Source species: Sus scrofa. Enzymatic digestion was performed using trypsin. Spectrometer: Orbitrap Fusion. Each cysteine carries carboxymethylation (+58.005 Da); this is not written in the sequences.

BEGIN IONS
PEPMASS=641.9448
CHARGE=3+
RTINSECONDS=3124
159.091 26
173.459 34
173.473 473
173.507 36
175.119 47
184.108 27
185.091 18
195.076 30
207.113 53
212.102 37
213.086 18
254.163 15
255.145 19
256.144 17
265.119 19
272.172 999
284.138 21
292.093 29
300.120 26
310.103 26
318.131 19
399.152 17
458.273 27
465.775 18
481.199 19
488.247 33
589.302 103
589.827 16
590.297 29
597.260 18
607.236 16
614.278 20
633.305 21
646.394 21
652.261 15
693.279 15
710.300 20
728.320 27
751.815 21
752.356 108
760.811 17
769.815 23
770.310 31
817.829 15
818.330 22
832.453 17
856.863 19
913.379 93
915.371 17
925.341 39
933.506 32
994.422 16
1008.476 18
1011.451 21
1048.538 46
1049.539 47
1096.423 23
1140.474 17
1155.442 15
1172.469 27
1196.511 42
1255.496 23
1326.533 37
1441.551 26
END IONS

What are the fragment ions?
| m/z | ion |
|---|---|
| 175.119 | y1 +R |
| 272.172 | y2 +P |
| 488.247 | y4 +TD |
| 752.356 | y6 +YT |
| 913.379 | y7 +C |
| 1196.511 | y9 +PW |
| 856.863 | y14²⁺ |
| 212.102 | b2 +NP |
| 728.320 | b7 |
| 1011.451 | b9 +PW |
| 1172.469 | b10 +C |
| 254.163 | y2-H2O |
| 255.145 | y2-NH3 |
| 195.076 | b2-NH3 |
| 310.103 | b3-NH3 |
| 994.422 | b9-NH3 |
| 1155.442 | b10-NH3 |
| 760.811 | b13-NH3²⁺ |
| 817.829 | b14-H2O²⁺ |
| 184.108 | a2 |
| 185.091 | int. SP |
| 213.086 | int. PD |
| 256.144 | int. PW-CO |
| 265.119 | int. YT |
| 284.138 | int. PW |
| 300.120 | int. TTD-H2O |
| 318.131 | int. TTD |
| 399.152 | int. PDAD |
| 614.278 | int. PDADKS |
| 159.091 | Imm-W |
| 818.330 | b14-H2O²⁺ 13C |

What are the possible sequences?
1. NPDADKSPWCYTTDPR (secure, 99%)

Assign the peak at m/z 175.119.
m/z 175.119 corresponds to y1, i.e. the last residue (R), charge 1+.

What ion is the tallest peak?
m/z 272.172, ion y2, the last 2 residues (PR), charge 1+.

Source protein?
Plasminogen (PLG, P06867), residues 428 to 443 (other genes whose proteins hold it: 25).